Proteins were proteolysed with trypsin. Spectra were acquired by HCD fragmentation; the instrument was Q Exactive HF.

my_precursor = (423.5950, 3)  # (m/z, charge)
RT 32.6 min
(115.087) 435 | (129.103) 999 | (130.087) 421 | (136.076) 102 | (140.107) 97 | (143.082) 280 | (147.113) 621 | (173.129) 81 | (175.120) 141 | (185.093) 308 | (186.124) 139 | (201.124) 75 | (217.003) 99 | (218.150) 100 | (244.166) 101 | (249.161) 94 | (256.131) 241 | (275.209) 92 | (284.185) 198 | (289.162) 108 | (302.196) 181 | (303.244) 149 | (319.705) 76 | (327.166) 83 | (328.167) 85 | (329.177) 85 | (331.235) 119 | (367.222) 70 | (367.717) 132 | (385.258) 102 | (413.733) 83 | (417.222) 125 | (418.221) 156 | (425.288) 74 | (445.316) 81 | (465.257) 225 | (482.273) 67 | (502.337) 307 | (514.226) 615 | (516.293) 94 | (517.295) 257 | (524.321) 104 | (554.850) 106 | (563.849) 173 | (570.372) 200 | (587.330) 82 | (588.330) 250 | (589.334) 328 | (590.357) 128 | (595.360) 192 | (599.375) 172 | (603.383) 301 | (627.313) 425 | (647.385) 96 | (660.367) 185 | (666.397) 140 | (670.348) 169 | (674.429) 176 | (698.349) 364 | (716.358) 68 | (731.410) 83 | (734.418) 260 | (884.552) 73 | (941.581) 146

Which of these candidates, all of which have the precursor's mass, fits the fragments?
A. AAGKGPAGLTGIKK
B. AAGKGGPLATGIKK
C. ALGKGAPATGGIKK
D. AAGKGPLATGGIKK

The answer is D.

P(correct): 0.99
Ion assignments: 129.103 (y1-18), 147.113 (y1), 115.087 (a2), 130.087 (y1-17), 502.337 (y5), 603.383 (y6), 143.082 (b2), 595.360 (b7), 302.196 (y6^2+), 674.429 (y7), 563.849 (y12^2+), 599.375 (y13^2+), 941.581 (y10), 666.397 (b8), 554.850 (y12-18^2+), 275.209 (y2), 445.316 (y4), 884.552 (y9), 482.273 (b6)